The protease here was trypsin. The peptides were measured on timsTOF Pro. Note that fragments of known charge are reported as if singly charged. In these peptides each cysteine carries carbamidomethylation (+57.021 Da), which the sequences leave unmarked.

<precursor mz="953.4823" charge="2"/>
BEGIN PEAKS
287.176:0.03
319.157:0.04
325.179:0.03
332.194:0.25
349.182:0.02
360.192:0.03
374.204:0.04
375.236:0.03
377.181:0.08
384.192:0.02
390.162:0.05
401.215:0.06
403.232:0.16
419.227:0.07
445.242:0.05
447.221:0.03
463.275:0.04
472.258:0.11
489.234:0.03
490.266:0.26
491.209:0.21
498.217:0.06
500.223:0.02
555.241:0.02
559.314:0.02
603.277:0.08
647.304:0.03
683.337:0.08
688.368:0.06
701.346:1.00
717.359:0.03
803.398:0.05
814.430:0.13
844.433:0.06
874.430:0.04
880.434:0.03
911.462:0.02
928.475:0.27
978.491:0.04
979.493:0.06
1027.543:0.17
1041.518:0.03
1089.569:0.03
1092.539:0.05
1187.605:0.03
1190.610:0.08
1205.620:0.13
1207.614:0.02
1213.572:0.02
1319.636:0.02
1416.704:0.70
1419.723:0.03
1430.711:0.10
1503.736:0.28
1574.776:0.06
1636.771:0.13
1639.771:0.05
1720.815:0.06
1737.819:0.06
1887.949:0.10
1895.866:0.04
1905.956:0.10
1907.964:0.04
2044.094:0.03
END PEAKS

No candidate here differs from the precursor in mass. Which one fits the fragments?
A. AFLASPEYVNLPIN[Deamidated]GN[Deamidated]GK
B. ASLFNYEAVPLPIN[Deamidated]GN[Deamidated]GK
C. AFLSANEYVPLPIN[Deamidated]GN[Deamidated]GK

Final answer: A, AFLASPEYVNLPIN[Deamidated]GN[Deamidated]GK. Matches (b and y ions) = 18 for A, 7 for B and 12 for C.

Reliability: 95%
Fragment annotation:
| m/z | ion |
|---|---|
| 319.157 | y3 |
| 332.194 | b3 |
| 375.236 | a4 |
| 377.181 | int(YVN) |
| 403.232 | b4 |
| 419.227 | int(FLAS) |
| 472.258 | b5-H2O |
| 489.234 | int(PEYV) |
| 490.266 | b5 |
| 491.209 | y5 |
| 498.217 | int(PIN[Deamidated]GN[Deamidated]) |
| 555.241 | int(PIN[Deamidated]GN[Deamidated]G) |
| 603.277 | int(PEYVN) |
| 701.346 | y7 |
| 814.430 | y8 |
| 844.433 | y16++ |
| 911.462 | y9-NH3 |
| 928.475 | y9 |
| 978.491 | b9 |
| 1027.543 | y10 |
| 1092.539 | b10 |
| 1187.605 | b11-H2O |
| 1190.610 | y11 |
| 1205.620 | b11 |
| 1319.636 | y12 |
| 1416.704 | y13 |
| 1503.736 | y14 |
| 1574.776 | y15 |
| 1905.956 | p |